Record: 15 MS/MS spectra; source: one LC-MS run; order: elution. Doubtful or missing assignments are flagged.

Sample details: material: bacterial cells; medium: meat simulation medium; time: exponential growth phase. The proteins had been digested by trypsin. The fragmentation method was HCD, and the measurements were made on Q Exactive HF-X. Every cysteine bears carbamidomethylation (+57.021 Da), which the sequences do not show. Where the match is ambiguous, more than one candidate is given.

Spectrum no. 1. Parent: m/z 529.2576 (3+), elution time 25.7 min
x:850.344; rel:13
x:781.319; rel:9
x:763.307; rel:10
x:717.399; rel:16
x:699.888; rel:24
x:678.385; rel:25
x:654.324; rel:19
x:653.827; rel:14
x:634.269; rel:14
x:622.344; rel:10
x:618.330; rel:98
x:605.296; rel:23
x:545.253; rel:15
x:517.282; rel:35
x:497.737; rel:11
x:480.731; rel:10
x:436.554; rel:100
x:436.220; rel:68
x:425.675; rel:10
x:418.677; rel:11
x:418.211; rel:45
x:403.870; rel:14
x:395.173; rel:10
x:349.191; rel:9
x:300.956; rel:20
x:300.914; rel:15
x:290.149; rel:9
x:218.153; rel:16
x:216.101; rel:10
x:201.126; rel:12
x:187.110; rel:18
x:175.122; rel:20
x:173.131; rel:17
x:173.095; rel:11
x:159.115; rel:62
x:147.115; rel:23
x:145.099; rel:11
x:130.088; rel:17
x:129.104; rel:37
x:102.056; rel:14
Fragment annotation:
y1 +R 175.12
y2 +D 290.15
y3 +Q 418.21
y4 +V 517.28
y5 +T 618.33
y6 +V 717.40
b3 +EQH 395.17
b6 +EQE 781.32
b5-H2O 634.27
b6-H2O 763.31
b7-H2O 850.34
b7-H2O++ 425.68
a1 102.06
Putative peptide: EQHEQESVTVQDR isolated at M+1
Confidence: 0.99
Lower-ranked matches: none found
Modifications: none | Elemental formula: C63H101N21O27 | Calculated mass: 1583.7176 Da | Source protein: Stress response regulator gls24 homolog (CKN69_00645, A0A2R7ZY87) | Taxon: Carnobacterium divergens

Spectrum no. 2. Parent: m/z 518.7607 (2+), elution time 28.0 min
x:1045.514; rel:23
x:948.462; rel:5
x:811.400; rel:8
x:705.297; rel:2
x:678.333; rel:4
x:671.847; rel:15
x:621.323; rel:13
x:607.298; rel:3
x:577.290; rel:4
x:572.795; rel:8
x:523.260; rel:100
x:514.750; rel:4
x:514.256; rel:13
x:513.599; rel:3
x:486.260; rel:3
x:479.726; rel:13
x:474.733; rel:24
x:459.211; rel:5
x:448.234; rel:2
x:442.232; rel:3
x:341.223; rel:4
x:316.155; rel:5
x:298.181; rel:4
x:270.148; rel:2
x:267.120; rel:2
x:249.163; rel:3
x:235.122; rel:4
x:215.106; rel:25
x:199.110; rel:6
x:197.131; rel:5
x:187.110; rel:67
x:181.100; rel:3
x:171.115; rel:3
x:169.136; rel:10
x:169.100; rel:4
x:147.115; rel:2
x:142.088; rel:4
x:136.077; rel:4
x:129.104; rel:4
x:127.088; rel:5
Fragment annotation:
y1 +K 147.12
y6 607.30
y7 +A 678.33
y5-NH3++ 267.12
Putative peptide: M[Oxidation]PIAGGNTMK isolated at M+1
Confidence: 0.55
Lower-ranked matches: another sequence or form, probability 0.45

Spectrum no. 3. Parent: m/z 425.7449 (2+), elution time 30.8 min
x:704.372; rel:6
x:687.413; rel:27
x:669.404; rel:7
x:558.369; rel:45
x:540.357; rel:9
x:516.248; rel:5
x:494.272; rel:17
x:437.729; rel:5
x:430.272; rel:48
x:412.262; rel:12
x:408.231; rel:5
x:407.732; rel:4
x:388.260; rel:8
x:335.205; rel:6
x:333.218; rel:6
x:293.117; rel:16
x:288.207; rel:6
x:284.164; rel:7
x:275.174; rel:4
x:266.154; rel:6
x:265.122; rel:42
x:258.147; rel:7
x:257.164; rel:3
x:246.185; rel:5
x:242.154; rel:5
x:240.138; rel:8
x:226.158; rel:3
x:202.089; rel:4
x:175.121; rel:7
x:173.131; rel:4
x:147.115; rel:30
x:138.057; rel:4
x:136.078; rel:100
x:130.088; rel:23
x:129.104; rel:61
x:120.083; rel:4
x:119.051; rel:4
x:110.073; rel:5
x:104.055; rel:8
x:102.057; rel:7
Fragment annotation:
y1 +K 147.12
y2 +V 246.19
y3 +S 333.22
y4 +P 430.27
y5 +K 558.37
y6 +E 687.41
b2 +YE 293.12
b6 704.37
y1-H2O 129.10
y1-NH3 130.09
y4-H2O 412.26
y5-H2O 540.36
y6-H2O 669.40
y6-H2O++ 335.21
a2 265.12
internal KP 226.16
internal EK-H2O 240.14
internal EK 258.15
internal PSV-H2O 266.15
internal PSV 284.16
Imm-E 102.06
Imm-Y 136.08
Putative peptide: YEKPSVK
Confidence: 0.99
Lower-ranked matches: none found
Modifications: none | Elemental formula: C39H63N9O12 | Calculated mass: 849.4596 Da | Specificity: one end was not made by the enzyme

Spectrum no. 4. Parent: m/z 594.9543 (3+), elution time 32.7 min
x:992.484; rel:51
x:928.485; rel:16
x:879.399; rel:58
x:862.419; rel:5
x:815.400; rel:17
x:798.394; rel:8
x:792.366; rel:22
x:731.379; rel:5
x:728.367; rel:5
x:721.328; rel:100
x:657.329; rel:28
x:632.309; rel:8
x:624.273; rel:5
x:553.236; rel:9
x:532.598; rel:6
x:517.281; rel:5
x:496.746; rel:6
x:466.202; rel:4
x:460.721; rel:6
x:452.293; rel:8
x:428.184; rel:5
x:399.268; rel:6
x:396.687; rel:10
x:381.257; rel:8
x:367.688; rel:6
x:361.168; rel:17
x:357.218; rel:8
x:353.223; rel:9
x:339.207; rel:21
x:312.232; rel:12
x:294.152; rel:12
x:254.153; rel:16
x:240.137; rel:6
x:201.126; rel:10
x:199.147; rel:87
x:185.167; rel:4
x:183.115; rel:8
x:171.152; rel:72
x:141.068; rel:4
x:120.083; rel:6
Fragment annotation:
y4 517.28
y5 +D 632.31
y6 +V 731.38
y7 +M 862.42
y13++ 798.39
y13+++ 532.60
b8++ 460.72
Putative peptide: ADPDRHVEMVDVNER isolated at M+1
Confidence: 0.90
Lower-ranked matches: none found
Modifications: none | Elemental formula: C72H116N24O27S | Calculated mass: 1780.8162 Da | Source protein: Class I SAM-dependent methyltransferase (CKN69_03555, A0A2R7ZTS2) | Taxon: Carnobacterium divergens

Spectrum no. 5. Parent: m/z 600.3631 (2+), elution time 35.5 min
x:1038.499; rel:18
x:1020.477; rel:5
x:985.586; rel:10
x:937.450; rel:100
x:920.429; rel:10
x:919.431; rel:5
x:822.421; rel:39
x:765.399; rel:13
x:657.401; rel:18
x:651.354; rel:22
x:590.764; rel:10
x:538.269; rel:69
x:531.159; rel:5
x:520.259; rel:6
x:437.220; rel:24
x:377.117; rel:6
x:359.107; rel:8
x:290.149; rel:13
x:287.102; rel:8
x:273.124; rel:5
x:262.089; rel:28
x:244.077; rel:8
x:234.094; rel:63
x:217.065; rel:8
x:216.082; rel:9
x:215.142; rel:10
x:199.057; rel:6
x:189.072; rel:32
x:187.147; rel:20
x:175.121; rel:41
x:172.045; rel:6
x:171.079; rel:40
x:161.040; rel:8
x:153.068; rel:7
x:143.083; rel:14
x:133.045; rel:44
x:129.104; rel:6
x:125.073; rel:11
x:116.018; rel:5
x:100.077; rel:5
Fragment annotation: no ion series assigned
Putative peptide: not identified

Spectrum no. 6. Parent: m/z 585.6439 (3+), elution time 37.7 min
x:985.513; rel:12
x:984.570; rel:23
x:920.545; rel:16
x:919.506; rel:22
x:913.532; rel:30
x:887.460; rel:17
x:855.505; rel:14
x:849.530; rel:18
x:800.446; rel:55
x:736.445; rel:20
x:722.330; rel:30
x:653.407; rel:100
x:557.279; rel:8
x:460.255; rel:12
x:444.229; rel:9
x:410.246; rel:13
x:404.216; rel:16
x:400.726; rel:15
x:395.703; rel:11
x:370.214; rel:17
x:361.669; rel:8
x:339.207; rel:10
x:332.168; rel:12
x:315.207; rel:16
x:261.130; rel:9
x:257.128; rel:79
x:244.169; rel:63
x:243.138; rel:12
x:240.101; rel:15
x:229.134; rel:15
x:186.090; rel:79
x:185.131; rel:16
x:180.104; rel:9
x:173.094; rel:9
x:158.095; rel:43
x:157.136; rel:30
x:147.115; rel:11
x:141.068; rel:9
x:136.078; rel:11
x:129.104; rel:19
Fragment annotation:
y1 +K 147.12
y8 919.51
y8++ 460.26
b2 +IE 243.14
b6 722.33
b6++ 361.67
y1-H2O 129.10
y8-CH4SO 855.51
Putative peptide: IENHNNIPTM[Oxidation]NILSK isolated at M+1
Confidence: 0.70
Lower-ranked matches: another sequence or form, probability 0.30

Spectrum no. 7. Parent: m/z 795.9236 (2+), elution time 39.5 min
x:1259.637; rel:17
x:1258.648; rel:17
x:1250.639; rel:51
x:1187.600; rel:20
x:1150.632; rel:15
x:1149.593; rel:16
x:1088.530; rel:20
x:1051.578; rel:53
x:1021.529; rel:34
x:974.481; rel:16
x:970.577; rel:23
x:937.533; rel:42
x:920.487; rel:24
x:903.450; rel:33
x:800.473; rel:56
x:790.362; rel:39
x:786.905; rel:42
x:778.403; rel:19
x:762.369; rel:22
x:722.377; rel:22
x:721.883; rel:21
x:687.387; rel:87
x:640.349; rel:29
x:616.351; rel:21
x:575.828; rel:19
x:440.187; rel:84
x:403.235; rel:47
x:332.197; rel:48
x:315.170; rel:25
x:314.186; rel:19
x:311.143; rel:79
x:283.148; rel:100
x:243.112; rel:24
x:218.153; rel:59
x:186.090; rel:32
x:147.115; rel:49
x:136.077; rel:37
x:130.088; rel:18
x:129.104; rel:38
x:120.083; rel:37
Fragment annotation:
y1 +K 147.12
y2 +A 218.15
y3 +N 332.20
y4 +A 403.24
y6 +NV 616.35
y7 +A 687.39
y8 +I 800.47
y9 +H 937.53
y10 +N 1051.58
y11++ +V 575.83
y12++ +E 640.35
y13++ +Y 721.88
b2 +FY 311.14
b3 +E 440.19
b6 +VNH 790.36
b7 +I 903.45
b8 +A 974.48
b9 +N 1088.53
b10 +V 1187.60
b11 +A 1258.65
y1-H2O 129.10
y1-NH3 130.09
y3-H2O 314.19
y3-NH3 315.17
a2 283.15
a6 762.37
parent-NH3++ 786.91
internal AN 186.09
Imm-F 120.08
Imm-Y 136.08
Putative peptide: FYEVNHIANVANAK isolated at M+1
Confidence: 0.99
Lower-ranked matches: none found
Modifications: none | Elemental formula: C72H108N20O21 | Calculated mass: 1588.7998 Da

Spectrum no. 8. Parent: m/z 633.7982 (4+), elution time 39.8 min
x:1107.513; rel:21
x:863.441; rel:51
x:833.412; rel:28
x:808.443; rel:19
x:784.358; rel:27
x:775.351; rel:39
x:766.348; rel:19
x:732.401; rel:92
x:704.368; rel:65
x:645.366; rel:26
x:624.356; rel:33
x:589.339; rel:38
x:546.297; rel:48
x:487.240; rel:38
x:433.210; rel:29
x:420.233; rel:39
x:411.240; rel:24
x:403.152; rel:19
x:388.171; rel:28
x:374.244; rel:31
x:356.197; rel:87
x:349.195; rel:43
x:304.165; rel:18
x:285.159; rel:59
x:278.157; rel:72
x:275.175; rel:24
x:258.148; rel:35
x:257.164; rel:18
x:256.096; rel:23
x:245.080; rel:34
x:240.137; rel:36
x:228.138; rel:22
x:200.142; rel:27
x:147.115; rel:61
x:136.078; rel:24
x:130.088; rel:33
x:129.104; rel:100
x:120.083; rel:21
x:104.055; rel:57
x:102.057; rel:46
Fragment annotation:
y1 +K 147.12
y2 +Q 275.18
y3 +V 374.24
y5 +SQ 589.34
y6 +D 704.37
y7 +E 833.41
b2 +AK 200.14
b14++ 784.36
y1-H2O 129.10
y1-NH3 130.09
y2-H2O 257.16
y2-NH3 258.15
b14-H2O++ 775.35
internal QVQ 356.20
Imm-E 102.06
Imm-M 104.06
Imm-F 120.08
Imm-Y 136.08
Putative peptide: AKELGFDYNSHMSSMEDSQVQK isolated at M+1
Confidence: 0.90
Lower-ranked matches: none found
Modifications: none | Elemental formula: C106H163N29O39S2 | Calculated mass: 2530.1104 Da | Source protein: Translation initiation factor IF-2 (infB, A0A5F0MBC6) | Taxon: Carnobacterium divergens

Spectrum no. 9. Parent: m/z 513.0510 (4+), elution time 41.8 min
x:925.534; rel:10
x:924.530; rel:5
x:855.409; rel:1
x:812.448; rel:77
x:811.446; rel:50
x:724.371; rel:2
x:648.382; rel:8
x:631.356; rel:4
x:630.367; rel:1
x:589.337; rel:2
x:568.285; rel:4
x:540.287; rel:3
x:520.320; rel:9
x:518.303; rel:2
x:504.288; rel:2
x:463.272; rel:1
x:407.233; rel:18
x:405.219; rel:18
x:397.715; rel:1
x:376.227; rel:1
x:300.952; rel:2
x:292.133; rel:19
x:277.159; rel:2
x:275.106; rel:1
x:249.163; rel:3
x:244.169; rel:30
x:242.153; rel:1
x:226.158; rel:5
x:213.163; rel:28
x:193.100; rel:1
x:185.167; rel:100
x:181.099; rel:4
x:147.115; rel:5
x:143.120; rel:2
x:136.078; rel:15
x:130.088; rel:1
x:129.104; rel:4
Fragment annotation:
y1 +K 147.12
y5 518.30
y6 +A 589.34
y1-NH3 130.09
Putative peptide: LKIPTIVHEQNSVAGVTNK isolated at M+1
Confidence: 0.60
Lower-ranked matches: another sequence or form, probability 0.40

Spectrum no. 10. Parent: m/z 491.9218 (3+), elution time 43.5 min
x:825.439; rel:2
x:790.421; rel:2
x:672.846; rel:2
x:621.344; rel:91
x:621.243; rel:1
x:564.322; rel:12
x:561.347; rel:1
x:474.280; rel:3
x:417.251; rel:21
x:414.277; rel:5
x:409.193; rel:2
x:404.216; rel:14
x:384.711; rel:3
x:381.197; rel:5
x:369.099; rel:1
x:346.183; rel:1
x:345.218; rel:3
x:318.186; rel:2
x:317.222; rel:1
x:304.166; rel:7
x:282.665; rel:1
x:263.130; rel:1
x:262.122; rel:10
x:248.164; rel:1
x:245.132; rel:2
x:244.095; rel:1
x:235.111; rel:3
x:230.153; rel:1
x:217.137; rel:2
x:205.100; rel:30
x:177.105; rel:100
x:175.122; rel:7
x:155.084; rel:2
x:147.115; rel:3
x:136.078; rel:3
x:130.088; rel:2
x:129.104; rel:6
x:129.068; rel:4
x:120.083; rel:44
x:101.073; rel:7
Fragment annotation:
y1 +K 147.12
y3 +GI 317.22
y4 +P 414.28
y5 +F 561.35
y7 +ND 790.42
b2 +GA 129.07
b3 +D 244.10
y1-H2O 129.10
y1-NH3 130.09
a2 101.07
Imm-F 120.08
Imm-Y 136.08
Putative peptide: GADFYKNDFPGIK isolated at M+2
Confidence: 0.95
Lower-ranked matches: none found
Modifications: none | Elemental formula: C69H98N16O20 | Calculated mass: 1470.7143 Da

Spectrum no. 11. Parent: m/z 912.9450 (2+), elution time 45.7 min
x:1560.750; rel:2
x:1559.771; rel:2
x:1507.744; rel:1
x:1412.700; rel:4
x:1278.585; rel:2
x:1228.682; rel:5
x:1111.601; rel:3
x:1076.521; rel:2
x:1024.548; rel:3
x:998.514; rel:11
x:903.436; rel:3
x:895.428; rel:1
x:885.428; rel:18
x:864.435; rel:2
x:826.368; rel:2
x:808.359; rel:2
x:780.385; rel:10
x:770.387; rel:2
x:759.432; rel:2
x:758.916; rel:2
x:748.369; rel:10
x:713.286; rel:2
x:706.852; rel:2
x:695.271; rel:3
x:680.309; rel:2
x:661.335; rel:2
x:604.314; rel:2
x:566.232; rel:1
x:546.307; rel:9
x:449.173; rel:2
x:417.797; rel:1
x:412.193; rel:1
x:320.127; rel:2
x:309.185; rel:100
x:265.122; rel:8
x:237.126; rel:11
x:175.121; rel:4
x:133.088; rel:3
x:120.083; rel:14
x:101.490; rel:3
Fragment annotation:
y1 +R 175.12
y5 546.31
y6 +D 661.34
y7 +S 748.37
y8 +H 885.43
y9 +I 998.51
y10 +I 1111.60
y13 +GDE 1412.70
y13++ 706.85
y14 +F 1559.77
y14++ 780.39
b2 +TY 265.12
b3 +F 412.19
b6 +GDE 713.29
b7 +I 826.37
b9 +IH 1076.52
b11 +SD 1278.59
b5-H2O 566.23
b6-H2O 695.27
b7-H2O 808.36
a2 237.13
parent-H2O++ 903.44
internal FGD 320.13
internal FGDE 449.17
Imm-F 120.08
Putative peptide: TYFGDEIIHSDGSLNR isolated at M+1
Confidence: 0.99
Lower-ranked matches: none found
Modifications: none | Elemental formula: C79H118N22O28 | Calculated mass: 1822.8486 Da | Source protein: Dephospho-CoA kinase (coaE, A0AAW8R8W3) | Taxon: Carnobacterium divergens

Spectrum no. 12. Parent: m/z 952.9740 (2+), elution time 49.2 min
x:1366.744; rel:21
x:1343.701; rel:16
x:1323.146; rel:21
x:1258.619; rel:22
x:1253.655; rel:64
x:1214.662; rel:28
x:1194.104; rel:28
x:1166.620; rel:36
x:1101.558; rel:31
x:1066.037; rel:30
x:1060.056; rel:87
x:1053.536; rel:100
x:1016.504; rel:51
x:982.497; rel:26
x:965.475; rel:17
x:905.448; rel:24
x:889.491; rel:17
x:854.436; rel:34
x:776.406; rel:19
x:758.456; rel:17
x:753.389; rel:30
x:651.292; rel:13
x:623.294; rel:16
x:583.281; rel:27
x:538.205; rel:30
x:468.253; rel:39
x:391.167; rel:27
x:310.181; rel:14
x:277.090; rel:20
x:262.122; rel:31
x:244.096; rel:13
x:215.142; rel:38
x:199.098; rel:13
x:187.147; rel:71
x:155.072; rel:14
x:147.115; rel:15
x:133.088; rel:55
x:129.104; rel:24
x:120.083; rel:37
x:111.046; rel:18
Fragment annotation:
y1 +K 147.12
y2 +Y 310.18
y4 +GT 468.25
y5 +D 583.28
y7 +GI 753.39
y8 +T 854.44
y9 +Q 982.50
y10 +A 1053.54
y11 +I 1166.62
y12 +S 1253.66
y13 +L 1366.74
b2 +FN 262.12
b3 +E 391.17
b4 +M[Oxidation] 538.21
b5 +L 651.29
y1-H2O 129.10
y9-NH3 965.48
a5 623.29
internal NE 244.10
internal EM[Oxidation] 277.09
Imm-F 120.08
Putative peptide: FNEM[Oxidation]LSIAQTGIDGTYK isolated at M+1
Confidence: 0.99
Lower-ranked matches: none found
Modifications: oxidation on M4 | Elemental formula: C83H130N20O29S | Calculated mass: 1902.9033 Da

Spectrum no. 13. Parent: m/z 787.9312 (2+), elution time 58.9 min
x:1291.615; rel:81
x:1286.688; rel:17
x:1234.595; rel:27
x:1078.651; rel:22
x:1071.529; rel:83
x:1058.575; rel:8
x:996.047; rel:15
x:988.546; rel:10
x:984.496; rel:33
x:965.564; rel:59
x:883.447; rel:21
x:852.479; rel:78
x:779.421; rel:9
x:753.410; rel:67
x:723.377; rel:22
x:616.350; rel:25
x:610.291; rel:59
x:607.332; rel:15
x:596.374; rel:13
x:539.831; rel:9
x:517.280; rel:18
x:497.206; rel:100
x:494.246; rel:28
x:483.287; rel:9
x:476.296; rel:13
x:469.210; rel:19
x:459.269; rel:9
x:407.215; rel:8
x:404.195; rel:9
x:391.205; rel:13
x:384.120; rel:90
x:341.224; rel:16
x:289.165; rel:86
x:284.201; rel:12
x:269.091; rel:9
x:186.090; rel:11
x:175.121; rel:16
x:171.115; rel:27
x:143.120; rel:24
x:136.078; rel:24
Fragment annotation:
y1 +R 175.12
y2 +N 289.17
y3 +D 404.20
y4 +I 517.28
y5 +V 616.35
y6 +H 753.41
y7 +V 852.48
y8 +I 965.56
y8++ 483.29
y9 +L 1078.65
y9++ 539.83
y10++ +L 596.37
b3 +N[Ammonia-loss]NG 269.09
b4 +D 384.12
b5 +L 497.21
b6 +L 610.29
b7 +I 723.38
b10 +VHV 1058.58
b12 +ID 1286.69
a5 469.21
parent-NH3++ 779.42
Putative peptide: N[Ammonia-loss]NGDLLIVHVIDNR
Confidence: 0.35
Lower-ranked matches: NN[Ammonia-loss]GDLLIVHVIDNR, probability 0.35; another sequence or form, probability 0.30
The fragments leave the site open.

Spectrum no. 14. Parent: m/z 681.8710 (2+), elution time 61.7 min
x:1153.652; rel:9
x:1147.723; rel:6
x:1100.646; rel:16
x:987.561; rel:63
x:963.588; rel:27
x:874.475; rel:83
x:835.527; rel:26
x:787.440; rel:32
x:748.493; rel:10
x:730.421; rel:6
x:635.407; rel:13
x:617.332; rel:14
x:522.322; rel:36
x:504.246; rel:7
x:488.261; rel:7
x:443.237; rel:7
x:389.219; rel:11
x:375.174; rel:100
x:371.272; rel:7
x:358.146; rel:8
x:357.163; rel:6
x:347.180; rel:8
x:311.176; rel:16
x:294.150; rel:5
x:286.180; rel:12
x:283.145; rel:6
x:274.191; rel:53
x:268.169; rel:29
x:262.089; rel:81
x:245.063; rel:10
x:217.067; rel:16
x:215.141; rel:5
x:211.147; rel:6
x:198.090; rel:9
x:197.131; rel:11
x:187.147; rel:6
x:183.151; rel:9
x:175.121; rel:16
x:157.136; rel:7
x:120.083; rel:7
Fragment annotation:
y1 +R 175.12
y2 +V 274.19
y3 +D 389.22
y4 +D 504.25
y5 +L 617.33
y6 +L 730.42
y7 +G 787.44
y8 +S 874.48
y9 +L 987.56
y10 +L 1100.65
b2 +M[Oxidation]N 262.09
b3 +L 375.17
b4 +L 488.26
b2-CH4SO 198.09
b2-NH3 245.06
b3-CH4SO 311.18
b3-H2O 357.16
b3-NH3 358.15
a3 347.18
Putative peptide: M[Oxidation]NLLSGLLDDVR isolated at M+1
Confidence: 0.99
Lower-ranked matches: none found
Modifications: oxidation on M1 | Elemental formula: C57H100N16O20S | Calculated mass: 1360.7021 Da | Source protein: Phenylalanine--tRNA ligase beta subunit (pheT, A0AAW8RFV6) | Taxon: Carnobacterium divergens

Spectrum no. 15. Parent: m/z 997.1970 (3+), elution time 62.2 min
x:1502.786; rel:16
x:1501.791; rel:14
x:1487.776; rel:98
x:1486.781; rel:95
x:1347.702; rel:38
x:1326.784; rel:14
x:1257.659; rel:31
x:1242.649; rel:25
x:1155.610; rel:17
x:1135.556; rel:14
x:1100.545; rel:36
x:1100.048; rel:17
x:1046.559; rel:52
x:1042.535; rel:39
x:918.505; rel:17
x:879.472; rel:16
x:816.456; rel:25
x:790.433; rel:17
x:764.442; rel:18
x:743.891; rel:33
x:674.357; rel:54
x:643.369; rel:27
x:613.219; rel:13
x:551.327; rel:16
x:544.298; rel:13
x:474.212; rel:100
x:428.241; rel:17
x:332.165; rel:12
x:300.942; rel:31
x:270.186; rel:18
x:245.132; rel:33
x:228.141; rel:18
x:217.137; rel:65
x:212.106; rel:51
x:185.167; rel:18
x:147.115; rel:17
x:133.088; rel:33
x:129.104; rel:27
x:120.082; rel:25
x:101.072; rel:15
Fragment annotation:
y1 +K 147.12
y5 551.33
y7 +NV 764.44
y8 +D 879.47
y9 +Y 1042.54
y10 +I 1155.61
y11 +S 1242.65
y13 +PF 1486.78
y13++ 743.89
b5 544.30
b6 +V 643.37
b7 +F 790.43
b8 +Q 918.51
b9 +Q 1046.56
b11 +PN 1257.66
b13 +PF 1501.79
y1-H2O 129.10
internal PFS 332.17
Imm-Q 101.07
Imm-F 120.08
y13 M+1 1487.78
b13 M+1 1502.79
Putative peptide: KQVGMVFQQPNPFPFSIYDNVAYGLK isolated at M+2
Confidence: 0.99
Lower-ranked matches: none found
Modifications: none | Elemental formula: C141H207N33O37S | Calculated mass: 2986.5051 Da | Source protein: Phosphate ABC transporter ATP-binding protein (pstB, A0A2R7ZY39) | Taxon: Carnobacterium divergens